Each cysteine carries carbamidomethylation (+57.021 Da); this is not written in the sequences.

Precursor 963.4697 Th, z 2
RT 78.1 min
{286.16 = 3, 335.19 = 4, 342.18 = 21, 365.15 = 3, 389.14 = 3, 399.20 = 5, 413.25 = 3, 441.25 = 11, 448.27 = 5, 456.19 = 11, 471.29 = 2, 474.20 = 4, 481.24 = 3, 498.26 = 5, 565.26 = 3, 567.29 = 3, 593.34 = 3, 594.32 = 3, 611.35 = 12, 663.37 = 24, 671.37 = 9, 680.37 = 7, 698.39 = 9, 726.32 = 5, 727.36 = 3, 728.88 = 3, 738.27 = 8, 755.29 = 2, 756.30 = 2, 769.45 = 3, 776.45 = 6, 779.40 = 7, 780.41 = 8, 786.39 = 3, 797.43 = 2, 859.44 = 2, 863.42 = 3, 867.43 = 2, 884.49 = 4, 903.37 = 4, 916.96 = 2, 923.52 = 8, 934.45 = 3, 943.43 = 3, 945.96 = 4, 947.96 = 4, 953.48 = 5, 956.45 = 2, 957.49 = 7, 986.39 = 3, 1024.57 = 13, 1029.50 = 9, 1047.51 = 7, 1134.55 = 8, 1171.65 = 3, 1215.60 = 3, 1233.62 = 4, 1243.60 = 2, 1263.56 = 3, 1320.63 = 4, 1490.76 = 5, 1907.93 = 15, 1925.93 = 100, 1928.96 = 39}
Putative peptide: YGFSDANFTFLSQISTK, probability 0.90
Modifications: none | Chemical formula: C89H128N20O28 | Calculated mass: 1924.9207 Da | Bonds covered: 7 of 16 | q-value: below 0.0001 | From protein: TonB-dependent Receptor Plug Domain (SAMN05444388_101216, A0A1M5G1Z3) | Residues: 290-306 | Stretches of unproven order: Y1-N7, S12-Q13, S15-K17
Assignments: 335.19 [y3 +STK], 448.27 [y4 +I], 663.37 [y6 +SQ], 776.45 [y7 +L], 923.52 [y8 +F], 1024.57 [y9 +T], 1171.65 [y10 +F], 755.29 [b7], 1263.56 [b11], 727.36 [y13-H2O^2], 738.27 [b7-NH3], 986.39 [b9-NH3], 1925.93 [precursor]

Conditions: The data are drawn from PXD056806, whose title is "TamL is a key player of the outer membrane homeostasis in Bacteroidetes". Taxonomy: Flavobacterium johnsoniae. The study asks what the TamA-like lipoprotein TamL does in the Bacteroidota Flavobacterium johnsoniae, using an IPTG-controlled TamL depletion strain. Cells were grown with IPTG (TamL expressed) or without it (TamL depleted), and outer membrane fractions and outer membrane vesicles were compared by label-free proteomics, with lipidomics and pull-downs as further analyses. The peptides result from digestion with trypsin. The experiment used timsTOF Pro as its mass spectrometer.